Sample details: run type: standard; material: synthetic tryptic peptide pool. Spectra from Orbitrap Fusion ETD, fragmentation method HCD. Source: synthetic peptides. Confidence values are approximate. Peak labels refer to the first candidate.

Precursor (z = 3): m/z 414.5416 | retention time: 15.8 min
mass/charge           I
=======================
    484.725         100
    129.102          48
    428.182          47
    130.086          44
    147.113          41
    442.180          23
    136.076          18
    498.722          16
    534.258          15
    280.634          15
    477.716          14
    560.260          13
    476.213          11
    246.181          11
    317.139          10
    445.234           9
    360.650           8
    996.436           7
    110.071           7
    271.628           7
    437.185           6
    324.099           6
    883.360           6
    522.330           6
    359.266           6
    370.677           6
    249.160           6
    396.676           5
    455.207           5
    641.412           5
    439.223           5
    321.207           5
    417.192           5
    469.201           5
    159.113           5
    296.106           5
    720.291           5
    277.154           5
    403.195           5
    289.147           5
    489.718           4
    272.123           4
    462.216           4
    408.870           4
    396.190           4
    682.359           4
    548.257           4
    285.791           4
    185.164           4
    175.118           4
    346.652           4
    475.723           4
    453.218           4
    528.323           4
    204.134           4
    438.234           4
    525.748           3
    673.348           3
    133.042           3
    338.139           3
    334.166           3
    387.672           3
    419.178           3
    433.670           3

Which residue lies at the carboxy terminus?
Lysine (K).

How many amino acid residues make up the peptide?
The peptide has 9 residues.

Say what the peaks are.
147.113 is y(1) +K, 246.181 is y(2) +V, 359.266 is y(3) +L, 522.330 is y(4) +Y, 682.359 is y(5) +C(cam), 317.139 is b(2) +RC(cam), 445.234 is b(3) +K, 560.260 is b(4) +D, 280.634 is b(4) 2+, 720.291 is b(5) +C(cam), 360.650 is b(5) 2+, 883.360 is b(6) +Y, 442.180 is b(6) 2+, 996.436 is b(7) +L, 498.722 is b(7) 2+, 548.257 is b(8) 2+ +V, 129.102 is y(1)-H2O, 130.086 is y(1)-NH3, 534.258 is y(8)-H2O 2+, 271.628 is b(4)-H2O 2+, 272.123 is b(4)-NH3 2+, 433.670 is b(6)-NH3 2+, 489.718 is b(7)-H2O 2+, 289.147 is a(2), 408.870 is parent-NH3 3+, 249.160 is int. YL-CO, 277.154 is int. YL, 296.106 is int. C(cam)Y-CO, 324.099 is int. C(cam)Y, 437.185 is int. C(cam)YL, 133.042 is immonium C(cam), 136.076 is immonium Y

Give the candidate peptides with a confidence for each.
RC(cam)KDC(cam)YLVK
Match probability: 0.99
Runners-up: none

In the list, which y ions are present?
y1, y2, y3, y4 and y5.

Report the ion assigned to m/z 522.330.
The ion y(4) gives the peak at m/z 522.330; it corresponds to the last 4 residues (YLVK), charge 1+.

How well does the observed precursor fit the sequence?
Error -2.2 ppm vs. calculated m/z 414.5425.